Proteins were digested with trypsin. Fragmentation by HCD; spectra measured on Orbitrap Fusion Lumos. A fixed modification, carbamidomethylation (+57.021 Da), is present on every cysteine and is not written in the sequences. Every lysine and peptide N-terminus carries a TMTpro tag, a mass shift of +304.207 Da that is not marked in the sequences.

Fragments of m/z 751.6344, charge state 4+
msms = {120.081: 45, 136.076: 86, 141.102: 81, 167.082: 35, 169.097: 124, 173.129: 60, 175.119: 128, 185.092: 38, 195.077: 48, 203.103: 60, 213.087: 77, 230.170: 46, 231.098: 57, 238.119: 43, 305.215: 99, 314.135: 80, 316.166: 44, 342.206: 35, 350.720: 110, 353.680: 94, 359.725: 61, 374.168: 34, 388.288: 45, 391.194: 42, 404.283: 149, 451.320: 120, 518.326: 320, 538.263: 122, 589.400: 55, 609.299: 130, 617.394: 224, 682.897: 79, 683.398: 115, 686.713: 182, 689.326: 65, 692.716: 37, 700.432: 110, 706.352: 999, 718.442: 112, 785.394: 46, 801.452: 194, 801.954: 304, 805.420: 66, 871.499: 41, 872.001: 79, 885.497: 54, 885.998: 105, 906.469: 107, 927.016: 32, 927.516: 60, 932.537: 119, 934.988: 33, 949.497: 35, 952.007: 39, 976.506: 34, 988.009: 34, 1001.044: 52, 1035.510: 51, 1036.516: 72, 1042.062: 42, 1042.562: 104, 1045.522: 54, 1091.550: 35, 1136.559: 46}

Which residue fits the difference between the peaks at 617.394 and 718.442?
Difference 101.048, in line with threonine (T) (residue mass 101.048).

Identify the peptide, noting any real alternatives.
VNVTVDYIRPAS[Phospho]PATETVPAFSER
Estimated confidence: 99%
Runners-up: none in contention

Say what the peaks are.
y1: 175.119
y3: 391.194
y4: 538.263
y5: 609.299
y6: 706.352
y6²⁺: 353.680
y7: 805.420
y8: 906.469
y9: 1035.510
y10: 1136.559
b1: 404.283
b2: 518.326
b3: 617.394
b4: 718.442
b6: 932.537
b9²⁺: 682.897
y3-NH3: 374.168
y6-NH3: 689.326
b4-H2O: 700.432
b12-H3PO4²⁺: 801.452
b14-H3PO4²⁺: 885.497
b15-NH3²⁺: 976.506
b17-NH3²⁺: 1091.550
a3: 589.400
internal-PA-CO: 141.102
internal-PA: 169.097
internal-TE-CO: 203.103
internal-TE-H2O: 213.087
internal-TE: 231.098
internal-PAF: 316.166
Imm-F: 120.081
Imm-Y: 136.076
intact tag: 305.215
b9²⁺ 13C: 683.398
b12-H3PO4²⁺ 13C: 801.954
b14-H3PO4²⁺ 13C: 885.998

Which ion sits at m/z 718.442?
That peak, m/z 718.442, is b4: the first 4 residues (VNVT), charge 1+.